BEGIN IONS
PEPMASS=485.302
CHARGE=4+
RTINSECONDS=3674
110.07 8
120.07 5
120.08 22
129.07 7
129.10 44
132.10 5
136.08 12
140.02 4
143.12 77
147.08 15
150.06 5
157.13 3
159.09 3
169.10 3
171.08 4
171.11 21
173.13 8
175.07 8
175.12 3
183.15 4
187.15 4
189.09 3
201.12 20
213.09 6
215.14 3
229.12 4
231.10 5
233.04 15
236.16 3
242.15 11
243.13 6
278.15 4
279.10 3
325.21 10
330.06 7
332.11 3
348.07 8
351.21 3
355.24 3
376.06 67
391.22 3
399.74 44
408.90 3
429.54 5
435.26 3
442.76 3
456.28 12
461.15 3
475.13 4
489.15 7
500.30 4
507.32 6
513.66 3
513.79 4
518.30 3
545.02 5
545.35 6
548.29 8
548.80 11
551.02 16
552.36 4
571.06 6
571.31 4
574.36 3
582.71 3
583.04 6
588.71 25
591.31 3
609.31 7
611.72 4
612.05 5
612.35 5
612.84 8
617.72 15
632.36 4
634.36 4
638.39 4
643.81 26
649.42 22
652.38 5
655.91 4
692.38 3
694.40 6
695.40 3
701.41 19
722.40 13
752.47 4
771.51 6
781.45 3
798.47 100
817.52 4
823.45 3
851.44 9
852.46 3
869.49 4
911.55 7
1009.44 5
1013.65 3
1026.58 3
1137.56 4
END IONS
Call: SSLARLPSLNKLRKLEL (0.90)
Mods: none
Matched intensity: 12%
Backbone bonds with an ion: 7 of 16
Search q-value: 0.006
Protein match: Acidic leucine-rich nuclear phosphoprotein 32 family member E (ANP32E, Q9BTT0)
Position in protein: 55-71
Species: Homo sapiens
Precursor neutral mass: 1937.179 Da
Order taken from the database: A4-L6, P7-L9, N10-K11, L12-E16
Identified fragments: y1 132.10 | y6 771.51 | y8 1013.65 | y8^2+ 507.32 | y11^2+ 655.91 | y14^3+ 551.02 | y15^3+ 588.71 | y16^3+ 617.72 | b2 175.07 | y2-H2O 243.13 | y14-NH3^2+ 817.52 | a2 147.08

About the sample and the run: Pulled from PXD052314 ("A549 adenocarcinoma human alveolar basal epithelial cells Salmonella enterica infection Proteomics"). Species in the dataset: Escherichia coli and Homo sapiens. There was no protease digestion in this experiment. Acquisition: HCD on Orbitrap Exploris 480.